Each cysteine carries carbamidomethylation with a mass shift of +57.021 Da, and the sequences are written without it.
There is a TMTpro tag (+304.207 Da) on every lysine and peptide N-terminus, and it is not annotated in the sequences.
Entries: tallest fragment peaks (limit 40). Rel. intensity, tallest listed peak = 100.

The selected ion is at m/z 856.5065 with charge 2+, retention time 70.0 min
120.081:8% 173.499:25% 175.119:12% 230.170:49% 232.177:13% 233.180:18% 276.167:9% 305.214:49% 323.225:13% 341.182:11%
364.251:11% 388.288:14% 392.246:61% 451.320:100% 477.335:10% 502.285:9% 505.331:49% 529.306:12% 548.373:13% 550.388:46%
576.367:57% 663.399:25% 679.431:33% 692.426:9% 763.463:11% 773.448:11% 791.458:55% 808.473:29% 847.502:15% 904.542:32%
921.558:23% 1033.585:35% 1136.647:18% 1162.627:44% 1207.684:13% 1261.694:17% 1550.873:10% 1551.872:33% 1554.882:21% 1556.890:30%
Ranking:
1) SLASQLEEVK, 0.99
PTMs: only the fixed ones
Elemental formula: C63[13C]14H132N14[15N]4O24
Calculated mass: 1711.0013 Da
Bond coverage: 9 of 9
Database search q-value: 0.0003
Protein: Leucine zipper protein 1 (Luzp1, Q9ESV1)
Protein positions: 336-345
Organism: Rattus norvegicus
Residues whose order the peaks leave open: none
Explained peaks: 451.32 y1, 550.39 y2, 679.43 y3, 808.47 y4, 921.56 y5, 1136.65 y7, 1207.68 y8, 392.25 b1, 505.33 b2, 576.37 b3, 663.40 b4, 791.46 b5, 904.54 b6, 1033.59 b7, 1162.63 b8, 1261.69 b9, 773.45 b5-H2O, 364.25 a1, 477.34 a2, 548.37 a3, 763.46 a5, 847.50 precursor-H2O++, 305.21 tag ion

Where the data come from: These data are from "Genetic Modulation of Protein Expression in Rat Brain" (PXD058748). Organism(s): Rattus norvegicus. Conditions of this sample: material: whole brain. The proteins were cleaved with trypsin. MS instrument: Orbitrap Fusion | fragmentation: HCD.